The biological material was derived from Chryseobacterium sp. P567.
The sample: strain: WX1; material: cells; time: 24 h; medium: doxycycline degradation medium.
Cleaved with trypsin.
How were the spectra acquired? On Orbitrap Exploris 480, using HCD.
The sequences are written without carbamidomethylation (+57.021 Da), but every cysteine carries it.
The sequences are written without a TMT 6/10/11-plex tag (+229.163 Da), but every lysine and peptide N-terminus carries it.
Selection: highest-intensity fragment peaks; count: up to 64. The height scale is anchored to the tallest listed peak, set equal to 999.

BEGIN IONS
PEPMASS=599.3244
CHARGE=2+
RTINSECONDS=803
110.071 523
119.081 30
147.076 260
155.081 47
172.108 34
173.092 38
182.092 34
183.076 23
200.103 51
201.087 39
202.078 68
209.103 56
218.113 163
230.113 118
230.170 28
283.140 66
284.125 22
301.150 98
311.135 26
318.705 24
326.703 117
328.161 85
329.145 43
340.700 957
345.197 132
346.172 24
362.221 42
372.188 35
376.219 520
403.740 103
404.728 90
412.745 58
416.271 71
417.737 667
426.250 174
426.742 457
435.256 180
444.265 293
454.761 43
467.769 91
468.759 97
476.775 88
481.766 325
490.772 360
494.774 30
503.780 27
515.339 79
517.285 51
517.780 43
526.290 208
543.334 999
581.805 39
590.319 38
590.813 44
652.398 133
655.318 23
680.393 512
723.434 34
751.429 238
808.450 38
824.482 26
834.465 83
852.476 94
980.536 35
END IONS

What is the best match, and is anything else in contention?
DVVHATQAQ
Confidence: secure, 99%
Lower-ranked matches: nothing close

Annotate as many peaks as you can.
110.071 is imm H | 147.076 is y1 | 155.081 is internal-AT-H2O | 173.092 is internal-AT | 200.103 is y2-H2O | 201.087 is y2-NH3 | 209.103 is internal-HA | 218.113 is y2 | 230.113 is internal-TQ | 230.170 is intact tag | 283.140 is internal-ATQ-H2O | 301.150 is internal-ATQ | 328.161 is y6(2+) | 329.145 is y3-NH3 | 340.700 is b4(2+) | 345.197 is b1 | 346.172 is y3 | 372.188 is internal-ATQA | 376.219 is b5(2+) | 416.271 is a2 | 417.737 is b6-H2O(2+) | 426.250 is b2-H2O | 426.742 is b6(2+) | 444.265 is b2 | 481.766 is b7-H2O(2+) | 490.772 is b7(2+) | 515.339 is a3 | 517.285 is b8-H2O(2+) | 517.780 is b8-NH3(2+) | 526.290 is b8(2+) | 543.334 is b3 | 590.319 is p-H2O(2+) | 590.813 is p-NH3(2+) | 652.398 is a4 | 655.318 is y6 | 680.393 is b4 | 723.434 is a5 | 751.429 is b5 | 824.482 is a6 | 834.465 is b6-H2O | 852.476 is b6 | 980.536 is b7

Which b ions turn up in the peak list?
b1, b2, b3, b4, b5, b6, b7 and b8.

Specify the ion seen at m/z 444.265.
The identity of the m/z 444.265 peak is b2: the first 2 residues (DV), charge 1+.

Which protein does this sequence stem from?
Aconitate hydratase (AOB46_09480, A0A0N1KS13, Chryseobacterium indologenes), residues 585 to 593 (not unique: other genes encoding it, 5).